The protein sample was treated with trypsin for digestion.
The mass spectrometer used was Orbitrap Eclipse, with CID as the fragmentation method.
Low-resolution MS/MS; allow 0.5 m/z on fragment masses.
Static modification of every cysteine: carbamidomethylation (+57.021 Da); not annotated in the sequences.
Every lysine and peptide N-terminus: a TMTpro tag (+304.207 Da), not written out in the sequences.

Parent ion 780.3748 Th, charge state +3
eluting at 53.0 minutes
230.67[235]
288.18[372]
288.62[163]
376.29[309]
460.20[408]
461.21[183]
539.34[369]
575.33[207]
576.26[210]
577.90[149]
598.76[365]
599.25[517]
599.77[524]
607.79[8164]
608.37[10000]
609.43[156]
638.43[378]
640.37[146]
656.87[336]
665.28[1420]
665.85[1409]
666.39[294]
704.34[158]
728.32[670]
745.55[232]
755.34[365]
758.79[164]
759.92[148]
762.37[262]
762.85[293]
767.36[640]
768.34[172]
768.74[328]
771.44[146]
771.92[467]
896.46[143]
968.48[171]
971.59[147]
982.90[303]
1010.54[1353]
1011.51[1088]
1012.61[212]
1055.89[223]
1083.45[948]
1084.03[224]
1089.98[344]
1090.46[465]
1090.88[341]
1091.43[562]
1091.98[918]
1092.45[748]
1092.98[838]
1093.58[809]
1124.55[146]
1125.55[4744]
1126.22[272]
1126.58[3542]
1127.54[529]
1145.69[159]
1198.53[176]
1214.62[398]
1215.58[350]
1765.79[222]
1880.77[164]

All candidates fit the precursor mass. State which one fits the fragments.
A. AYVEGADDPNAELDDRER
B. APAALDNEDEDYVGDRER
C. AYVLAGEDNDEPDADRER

Choice A (AYVEGADDPNAELDDRER). How many b and y ions does each candidate match? 16 for A, 8 for B and 11 for C.

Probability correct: 99%
Annotated peaks: y3 +RER (460.20); y3^2 (230.67); y4 +D (575.33); y4^2 (288.18); y10 (1214.62); y10^2 (607.79); y11^2 +D (665.28); b1 +A (376.29); b2 +Y (539.34); b3 +V (638.43); b4 +E (767.36); b7 +GAD (1010.54); b8 +D (1125.55); b12^2 (768.74); b17^2 (1083.45); y10-H2O^2 (598.76); b4 iso1 (768.34); b7 iso1 (1011.51); y10 iso1 (1215.58)